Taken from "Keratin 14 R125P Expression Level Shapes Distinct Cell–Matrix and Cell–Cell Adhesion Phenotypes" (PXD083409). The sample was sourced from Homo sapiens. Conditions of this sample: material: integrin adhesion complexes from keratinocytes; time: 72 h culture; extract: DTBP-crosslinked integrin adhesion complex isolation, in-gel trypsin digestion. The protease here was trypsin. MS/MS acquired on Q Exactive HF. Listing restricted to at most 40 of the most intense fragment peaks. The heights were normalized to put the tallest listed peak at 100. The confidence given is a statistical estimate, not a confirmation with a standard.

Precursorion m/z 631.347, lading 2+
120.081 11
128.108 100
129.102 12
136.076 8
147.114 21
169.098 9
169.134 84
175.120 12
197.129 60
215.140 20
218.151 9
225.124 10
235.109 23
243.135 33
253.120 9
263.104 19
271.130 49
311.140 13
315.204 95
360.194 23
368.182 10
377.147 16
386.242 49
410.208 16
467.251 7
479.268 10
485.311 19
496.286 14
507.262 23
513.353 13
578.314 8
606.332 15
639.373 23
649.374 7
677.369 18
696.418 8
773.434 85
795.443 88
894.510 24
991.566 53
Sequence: (ac)-LDPVYFVAPAK, 85%; else something unlisted, 15%
Modified residues: acetylation on the N-terminus | Monoisotopic mass: 1260.6754 Da | Matched intensity: 77% | Protein match: Laminin subunit gamma-2 (LAMC2, Q13753) | Position in protein: 246-256 | Neutral mass: 1260.679 Da
Fragment matches: 120.081 [Imm-F], 128.108 [a1], 129.102 [y1-H2O], 136.076 [Imm-Y], 147.114 [y1], 169.098 [internal AP], 169.134 [internal PV-CO], 197.129 [internal PV], 218.151 [y2], 243.135 [a2], 253.120 [b2-H2O], 271.130 [b2], 311.140 [internal YF], 315.204 [y3], 360.194 [internal PVY], 368.182 [b3], 386.242 [y4], 410.208 [internal VYF], 467.251 [b4], 485.311 [y5], 496.286 [y9^2], 507.262 [internal PVYF], 606.332 [internal PVYFV], 677.369 [internal PVYFVA], 795.443 [y7], 894.510 [y8], 991.566 [y9]